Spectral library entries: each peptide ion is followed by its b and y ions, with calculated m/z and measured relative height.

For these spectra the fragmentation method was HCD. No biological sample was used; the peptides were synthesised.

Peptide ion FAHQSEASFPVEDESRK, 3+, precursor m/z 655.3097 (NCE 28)
    147.113; 6 [y(1)]
    317.661; 2 [y(5)++]
    356.172; 10 [b(3)]
    382.183; 3 [y(6)++]
    390.246; 8 [y(3)]
    429.691; 5 [b(8)++]
    431.717; 2 [y(7)++]
    480.243; 100 [y(8)++]
    484.230; 6 [b(4)]
    503.225; 2 [b(9)++]
    519.289; 8 [y(4)]
    551.751; 4 [b(10)++]
    553.777; 10 [y(9)++]
    571.262; 4 [b(5)]
    597.293; 2 [y(10)++]
    632.812; 2 [y(11)++]
    634.315; 30 [y(5)]
    697.333; 2 [y(12)++]
    700.305; 7 [b(6)]
    740.849; 8 [y(13)++]
    763.358; 52 [y(6)]
    771.342; 13 [b(7)]
    804.879; 10 [y(14)++]
    858.374; 30 [b(8)]
    862.427; 29 [y(7)]
    873.408; 5 [y(15)++]
    959.479; 79 [y(8)]
    1005.442; 20 [b(9)]
    1106.548; 3 [y(9)]

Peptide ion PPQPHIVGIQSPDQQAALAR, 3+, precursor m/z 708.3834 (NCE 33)
    175.119; 24 [y(1)]
    195.113; 3 [b(2)]
    246.156; 19 [y(2)]
    279.145; 25 [b(5)++]
    323.171; 20 [b(3)]
    335.687; 30 [b(6)++]
    359.240; 18 [y(3)]
    379.219; 2 [y(7)++]
    385.221; 19 [b(7)++]
    413.732; 96 [b(8)++]
    420.224; 3 [b(4)]
    430.277; 35 [y(4)]
    470.274; 15 [b(9)++]
    485.259; 68 [y(9)++]
    501.314; 54 [y(5)]
    528.775; 18 [y(10)++]
    534.303; 31 [b(10)++]
    557.283; 63 [b(5)]
    577.819; 12 [b(11)++]
    626.346; 2 [b(12)++]
    629.373; 33 [y(6)]
    670.367; 38 [b(6)]
    683.859; 3 [b(13)++]
    727.392; 2 [y(14)++]
    747.889; 2 [b(14)++]
    757.432; 43 [y(7)]
    769.436; 27 [b(7)]
    811.918; 2 [b(15)++]
    826.457; 47 [b(8)]
    872.458; 27 [y(8)]
    939.541; 41 [b(9)]
    969.511; 100 [y(9)]
    1056.543; 51 [y(10)]
    1067.600; 14 [b(10)]
    1154.632; 13 [b(11)]
    1184.602; 14 [y(11)]
    1354.707; 5 [y(13)]
    1366.711; 1 [b(13)]
    1453.776; 2 [y(14)]

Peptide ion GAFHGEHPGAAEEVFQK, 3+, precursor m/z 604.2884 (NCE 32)
    129.066; 10 [b(2)]
    147.113; 40 [y(1)]
    275.171; 19 [y(2)]
    276.134; 13 [b(3)]
    368.662; 16 [b(7)++]
    413.193; 17 [b(4)]
    417.188; 7 [b(8)++]
    422.240; 28 [y(3)]
    445.699; 24 [b(9)++]
    470.215; 7 [b(5)]
    481.217; 24 [b(10)++]
    516.736; 14 [b(11)++]
    521.308; 13 [y(4)]
    538.275; 100 [y(10)++]
    581.257; 34 [b(12)++]
    599.257; 25 [b(6)]
    606.804; 4 [y(11)++]
    645.779; 77 [b(13)++]
    650.351; 13 [y(5)]
    671.325; 4 [y(12)++]
    695.313; 44 [b(14)++]
    699.836; 28 [y(13)++]
    736.316; 69 [b(7)]
    768.365; 23 [y(14)++]
    779.393; 15 [y(6)]
    841.900; 9 [y(15)++]
    850.430; 18 [y(7)]
    921.468; 13 [y(8)]
    978.489; 21 [y(9)]
    1075.542; 21 [y(10)]
    1389.618; 5 [b(14)]

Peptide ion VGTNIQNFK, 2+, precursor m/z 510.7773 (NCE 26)
    147.113; 13 [y(1)]
    157.097; 25 [b(2)]
    258.145; 13 [b(3)]
    294.181; 13 [y(2)]
    325.187; 1 [y(5)++]
    372.188; 7 [b(4)]
    382.208; 5 [y(6)++]
    408.224; 33 [y(3)]
    432.732; 22 [y(7)++]
    461.243; 7 [y(8)++]
    485.272; 9 [b(5)]
    536.283; 72 [y(4)]
    613.330; 2 [b(6)]
    649.367; 51 [y(5)]
    727.373; 1 [b(7)]
    763.410; 56 [y(6)]
    864.457; 42 [y(7)]
    874.442; 2 [b(8)]
    921.479; 100 [y(8)]

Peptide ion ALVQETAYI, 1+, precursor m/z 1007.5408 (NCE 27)
    185.128; 36 [b(2)]
    284.197; 36 [b(3)]
    295.165; 19 [y(2)]
    412.255; 35 [b(4)]
    541.298; 49 [b(5)]
    596.293; 27 [y(5)]
    642.346; 42 [b(6)]
    713.383; 100 [b(7)]
    724.351; 14 [y(6)]
    876.446; 32 [b(8)]

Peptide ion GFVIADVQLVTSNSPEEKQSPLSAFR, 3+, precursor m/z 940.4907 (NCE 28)
    175.119; 5 [y(1)]
    205.097; 46 [b(2)]
    304.166; 100 [b(3)]
    322.187; 3 [y(2)]
    393.224; 4 [y(3)]
    417.250; 19 [b(4)]
    480.257; 4 [y(4)]
    488.287; 10 [b(5)]
    517.293; 2 [y(9)++]
    581.814; 2 [y(10)++]
    603.314; 11 [b(6)]
    690.393; 14 [y(6)]
    694.862; 15 [y(12)++]
    702.382; 12 [b(7)]
    738.378; 7 [y(13)++]
    777.425; 12 [y(7)]
    795.400; 10 [y(14)++]
    830.441; 6 [b(8)]
    838.916; 19 [y(15)++]
    889.439; 53 [y(16)++]
    905.484; 10 [y(8)]
    938.974; 54 [y(17)++]
    943.525; 7 [b(9)]
    995.516; 46 [y(18)++]
    1033.579; 4 [y(9)]
    1059.545; 54 [y(19)++]
    1109.079; 28 [y(20)++]
    1162.621; 3 [y(10)]
    1166.593; 56 [y(21)++]
    1202.111; 90 [y(22)++]
    1249.642; 2 [b(24)++]
    1258.653; 43 [y(23)++]
    1308.187; 7 [y(24)++]
    1388.717; 11 [y(12)]
    1475.749; 5 [y(13)]
    1589.792; 2 [y(14)]
    1676.824; 2 [y(15)]
    1777.871; 5 [y(16)]

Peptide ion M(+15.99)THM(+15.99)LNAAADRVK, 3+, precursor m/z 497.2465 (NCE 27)
    147.113; 5 [y(1)]
    201.645; 10 [y(3)++]
    246.181; 1 [y(2)]
    249.090; 8 [b(2)]
    259.158; 2 [y(4)++]
    267.096; 1 [b(4)++]
    294.677; 13 [y(5)++]
    323.638; 3 [b(5)++]
    330.195; 21 [y(6)++]
    365.714; 14 [y(7)++]
    380.659; 40 [b(6)++]
    386.149; 3 [b(3)]
    402.282; 5 [y(3)]
    416.178; 52 [b(7)++]
    422.735; 6 [y(8)++]
    451.697; 10 [b(8)++]
    479.277; 4 [y(9)++]
    487.215; 1 [b(9)++]
    517.309; 25 [y(4)]
    533.185; 5 [b(4)]
    552.795; 7 [y(10)++]
    588.346; 100 [y(5)]
    621.325; 27 [y(11)++]
    622.779; 3 [b(11)++]
    646.269; 7 [b(5)]
    659.383; 49 [y(6)]
    671.848; 6 [y(12)++]
    672.313; 10 [b(12)++]
    730.421; 22 [y(7)]
    760.312; 15 [b(6)]
    831.349; 20 [b(7)]
    844.464; 4 [y(8)]
    902.386; 3 [b(8)]
    957.548; 1 [y(9)]
    1088.450; 1 [b(10)]

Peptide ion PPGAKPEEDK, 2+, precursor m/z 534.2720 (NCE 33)
    147.113; 13 [y(1)]
    195.113; 3 [b(2)]
    262.140; 16 [y(2)]
    323.171; 2 [b(4)]
    391.182; 3 [y(3)]
    437.219; 6 [y(8)++]
    451.266; 8 [b(5)]
    461.219; 11 [b(9)++]
    485.746; 100 [y(9)++]
    617.278; 21 [y(5)]
    677.362; 3 [b(7)]
    745.373; 3 [y(6)]
    806.404; 6 [b(8)]
    816.410; 2 [y(7)]
    873.431; 13 [y(8)]
    921.431; 9 [b(9)]
    970.484; 32 [y(9)]